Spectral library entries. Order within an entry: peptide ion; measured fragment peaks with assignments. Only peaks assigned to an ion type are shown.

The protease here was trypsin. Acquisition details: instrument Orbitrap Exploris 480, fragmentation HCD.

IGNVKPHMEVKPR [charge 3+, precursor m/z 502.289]
104.054 47 Imm-M
110.072 91 Imm-H
143.119 102 a(2)
171.114 184 b(2)
175.120 244 y(1)
257.162 44 a(3)
271.142 232 int GNV
272.173 72 y(2)
285.157 95 b(3)
380.217 134 y(6)(2+)
400.268 102 y(3)
445.586 100 y(11)(3+)
448.748 148 y(7)(2+)
464.594 602 y(12)(3+)
497.271 489 y(8)(2+)
499.337 188 y(4)
561.320 246 y(9)(2+)
610.855 173 y(10)(2+)
628.383 225 y(5)
659.364 60 y(11)-NH3(2+)
667.878 224 y(11)(2+)
687.875 137 y(12)-NH3(2+)
696.384 999 y(12)(2+)
746.428 120 b(7)
759.429 175 y(6)
896.471 67 y(7)
993.534 794 y(8)
Match confidence: confident

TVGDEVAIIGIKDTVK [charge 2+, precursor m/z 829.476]
129.103 156 y(1)-H2O
130.087 60 y(1)-NH3
147.114 134 y(1)
173.057 49 int GD
173.129 788 a(2)
183.115 29 b(2)-H2O
201.124 384 b(2)
229.119 36 int EV
246.184 31 y(2)
258.147 78 b(3)
272.127 44 int VGD
302.099 134 int GDE
347.231 71 y(3)
355.162 67 b(4)-H2O
373.176 144 b(4)
401.170 126 int VGDE
415.187 30 int DEVA
462.259 118 y(4)
474.225 70 a(5)
484.206 201 b(5)-H2O
502.216 202 b(5)
529.339 38 y(10)(2+)
573.288 113 a(6)
578.875 41 y(11)(2+)
583.274 179 b(6)-H2O
590.353 213 y(5)
601.282 107 b(6)
634.396 32 y(12)-H2O(2+)
643.398 57 y(12)(2+)
644.332 35 a(7)
654.316 233 b(7)-H2O
672.319 140 b(7)
698.378 52 b(14)-NH3(2+)
700.907 34 y(13)(2+)
703.434 113 y(6)
720.413 34 y(14)-H2O(2+)
729.419 507 y(14)(2+)
742.456 37 y(7)-H2O
757.411 44 a(8)
760.461 808 y(7)
767.403 136 b(8)-H2O
778.946 58 y(15)(2+)
785.408 125 b(8)
820.474 72 prec-H2O(2+)
855.543 31 y(8)-H2O
873.544 694 y(8)
880.478 35 b(9)-H2O
986.632 512 y(9)
1039.667 31 y(10)-H2O
1057.667 999 y(10)
1156.737 331 y(11)
1285.781 142 y(12)
1311.725 80 b(13)
1457.831 523 y(14)
Match confidence: confident

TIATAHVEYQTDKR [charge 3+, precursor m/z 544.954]
101.072 79 Imm-Q
110.072 79 Imm-H
136.076 19 Imm-Y
155.082 11 int AT-H2O
173.093 14 int AT
175.120 89 y(1)
185.129 12 int IA
187.145 999 a(2)
197.130 12 b(2)-H2O
209.104 35 int AH
209.141 19 int HV-CO
215.140 164 b(2)
237.135 32 int HV
303.216 325 y(2)
308.173 15 int AHV
310.153 17 int TAH
381.190 106 int ATAH
418.241 13 y(3)
519.292 40 y(4)
519.769 14 y(8)(2+)
588.297 186 y(9)(2+)
623.816 82 y(10)(2+)
647.349 48 y(5)
665.341 18 y(11)-H2O(2+)
674.341 109 y(11)(2+)
700.854 109 y(12)-H2O(2+)
709.859 689 y(12)(2+)
766.405 44 y(13)(2+)
810.417 82 y(6)
939.460 257 y(7)
1038.528 185 y(8)
Match confidence: confident